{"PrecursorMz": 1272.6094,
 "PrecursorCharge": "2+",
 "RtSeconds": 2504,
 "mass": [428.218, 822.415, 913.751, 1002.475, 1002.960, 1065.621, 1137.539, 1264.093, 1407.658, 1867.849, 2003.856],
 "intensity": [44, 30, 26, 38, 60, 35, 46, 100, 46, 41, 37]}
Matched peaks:
  1407.658 y13
  1002.475 y19(2+)
  428.218 b5
  822.415 b9
  1137.539 b12
  1264.093 parent-NH3(2+)
First choice: AGAEVIHGSLSDIHTSGHGGQEEQK
Reliability: 0.60
Measured neutral mass: 2543.204 Da

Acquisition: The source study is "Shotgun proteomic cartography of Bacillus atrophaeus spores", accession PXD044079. Taxon: Bacillus atrophaeus ATCC 9372. Proteins were proteolysed with trypsin. Data were collected on Q Exactive HF.